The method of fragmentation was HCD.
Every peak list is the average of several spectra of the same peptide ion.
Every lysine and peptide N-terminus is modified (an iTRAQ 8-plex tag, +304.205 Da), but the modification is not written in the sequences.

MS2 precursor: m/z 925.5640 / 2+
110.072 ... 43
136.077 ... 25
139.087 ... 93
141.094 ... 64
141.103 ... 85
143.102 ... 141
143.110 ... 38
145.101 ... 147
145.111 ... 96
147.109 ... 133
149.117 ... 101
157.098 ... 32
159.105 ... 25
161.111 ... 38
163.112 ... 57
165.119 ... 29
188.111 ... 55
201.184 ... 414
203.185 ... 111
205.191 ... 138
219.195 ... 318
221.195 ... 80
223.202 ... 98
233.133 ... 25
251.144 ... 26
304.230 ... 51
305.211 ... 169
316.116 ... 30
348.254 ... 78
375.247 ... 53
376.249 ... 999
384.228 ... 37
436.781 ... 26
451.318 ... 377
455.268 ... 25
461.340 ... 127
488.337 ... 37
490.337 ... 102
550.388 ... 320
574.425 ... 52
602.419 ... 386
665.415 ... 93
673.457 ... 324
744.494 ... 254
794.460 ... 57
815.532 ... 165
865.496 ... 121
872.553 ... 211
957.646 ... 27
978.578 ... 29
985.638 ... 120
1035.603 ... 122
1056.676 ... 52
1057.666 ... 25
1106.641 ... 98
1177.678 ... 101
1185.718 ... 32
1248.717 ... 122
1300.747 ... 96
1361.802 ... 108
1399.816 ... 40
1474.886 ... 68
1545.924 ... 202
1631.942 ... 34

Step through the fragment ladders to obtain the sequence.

The precursor at m/z 925.5640 with charge 2+ has a neutral mass of 1849.113 Da.

y series, C-terminal residue first, counted from water plus a proton (19.018):
y1 451.318: +432.300 = K(+304.21)
y2 550.388: +99.070 = V
y3 665.415: +115.027 = D
y4 794.460: +129.045 = E
y5 865.496: +71.036 = A
y6 978.578: +113.082 = L/I
y7 1035.603: +57.025 = G
y8 1106.641: +71.038 = A
y9 1177.678: +71.037 = A
y10 1248.717: +71.039 = A
y11 1361.802: +113.085 = L/I
y12 1474.886: +113.084 = L/I
Step from the final y ion to the whole peptide (MH+): 375.23 = A with the terminal +304.21

Reading from the N-terminal end, the b series starts at a proton (1.007):
b1 376.249: +375.242 = A with the terminal +304.21
b3 602.419: +226.170 = a gap consistent with L/I + L/I
b4 673.457: +71.038 = A
b5 744.494: +71.037 = A
b6 815.532: +71.038 = A
b7 872.553: +57.021 = G
b8 985.638: +113.085 = L/I
b9 1056.676: +71.038 = A
b10 1185.718: +129.042 = E
b11 1300.747: +115.029 = D
b12 1399.816: +99.069 = V
Between the last b ion and the whole peptide (MH+ - H2O): 432.29 = K(+304.21)

The peptide AILAAAGIAEDVK is the match, with a theoretical mass of 1849.113 Da. The mass differences alone cannot distinguish L from I.

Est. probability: 99%
Annotation: 305.211 -> tag ion, 316.116 -> AED internal, 348.254 -> a1, 376.249 -> b1, 451.318 -> y1, 461.340 -> a2, 550.388 -> y2, 574.425 -> a3, 602.419 -> b3, 665.415 -> y3, 673.457 -> b4, 744.494 -> b5, 794.460 -> y4, 815.532 -> b6, 865.496 -> y5, 872.553 -> b7, 957.646 -> a8, 978.578 -> y6, 985.638 -> b8, 1035.603 -> y7, 1056.676 -> b9, 1057.666 -> b9+i, 1106.641 -> y8, 1177.678 -> y9, 1185.718 -> b10, 1248.717 -> y10, 1300.747 -> b11, 1361.802 -> y11, 1399.816 -> b12, 1474.886 -> y12